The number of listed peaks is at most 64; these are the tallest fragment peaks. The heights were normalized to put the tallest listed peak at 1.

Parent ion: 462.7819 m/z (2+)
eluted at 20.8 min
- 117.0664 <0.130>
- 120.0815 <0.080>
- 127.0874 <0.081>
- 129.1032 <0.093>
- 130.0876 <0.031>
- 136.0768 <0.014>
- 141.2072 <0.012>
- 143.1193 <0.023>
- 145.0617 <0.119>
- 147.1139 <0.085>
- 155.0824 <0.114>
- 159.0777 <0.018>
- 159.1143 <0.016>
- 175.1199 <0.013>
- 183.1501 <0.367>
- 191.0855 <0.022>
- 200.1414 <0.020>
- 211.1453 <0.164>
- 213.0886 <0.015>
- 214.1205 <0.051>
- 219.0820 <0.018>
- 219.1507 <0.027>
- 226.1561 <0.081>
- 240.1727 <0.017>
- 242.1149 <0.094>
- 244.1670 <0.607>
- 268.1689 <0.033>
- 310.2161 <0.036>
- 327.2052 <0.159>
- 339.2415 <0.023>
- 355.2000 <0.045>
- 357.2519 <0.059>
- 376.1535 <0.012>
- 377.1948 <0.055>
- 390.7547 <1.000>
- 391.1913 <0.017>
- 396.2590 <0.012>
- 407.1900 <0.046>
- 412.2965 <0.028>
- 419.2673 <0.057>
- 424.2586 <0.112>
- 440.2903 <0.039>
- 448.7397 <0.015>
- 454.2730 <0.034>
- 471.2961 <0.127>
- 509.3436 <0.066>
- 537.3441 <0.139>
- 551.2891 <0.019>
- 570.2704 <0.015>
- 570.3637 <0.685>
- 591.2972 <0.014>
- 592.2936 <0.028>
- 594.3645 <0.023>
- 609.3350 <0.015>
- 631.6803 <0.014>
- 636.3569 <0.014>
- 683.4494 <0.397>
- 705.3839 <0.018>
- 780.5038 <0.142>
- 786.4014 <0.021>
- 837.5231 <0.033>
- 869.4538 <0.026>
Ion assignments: 147.1139 -> y1; 244.1670 -> y2; 357.2519 -> y3; 471.2961 -> y4; 570.3637 -> y5; 683.4494 -> y6; 780.5038 -> y7; 390.7547 -> y7^2+; 837.5231 -> y8; 419.2673 -> y8^2+; 145.0617 -> b2; 242.1149 -> b3; 355.2000 -> b4; 454.2730 -> b5; 129.1032 -> y1-H2O; 130.0876 -> y1-NH3; 226.1561 -> y2-H2O; 339.2415 -> y3-H2O; 551.2891 -> b6-NH3; 117.0664 -> a2; 214.1205 -> a3; 327.2052 -> a4; 127.0874 -> internal GP-CO; 155.0824 -> internal GP; 183.1501 -> internal PI-CO; 211.1453 -> internal PI; 268.1689 -> internal GPI; 310.2161 -> internal PIV; 424.2586 -> internal PIVN; 440.2903 -> internal IVNI; 537.3441 -> internal PIVNI
Call: SGPIVNIPK
Chance of being right: 99%
Other candidates: none
Mods: none
Molecular formula: C42H73N11O12
Precursor error: +5.7 ppm
Share of listed intensity explained: 88%
Cleavages seen: 8 of 8
Neutral mass: 923.549 Da
Order not fixed by the main ion series: none

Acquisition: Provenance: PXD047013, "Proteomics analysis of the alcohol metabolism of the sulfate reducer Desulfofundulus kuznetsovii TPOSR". Organism of origin: Desulfofundulus sp. TPOSR. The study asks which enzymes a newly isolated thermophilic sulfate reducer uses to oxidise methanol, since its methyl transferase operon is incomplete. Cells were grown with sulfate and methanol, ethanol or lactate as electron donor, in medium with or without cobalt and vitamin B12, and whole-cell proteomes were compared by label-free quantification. The sample: strain: TPOSR (DSM 110707); genome: GCF_011393055.1; material: cells; treatment: methanol (20 mM) as electron donor; time: mid-exponential phase. Digestion protease: trypsin. Fragment spectra were generated by HCD and measured on Orbitrap Exploris 480.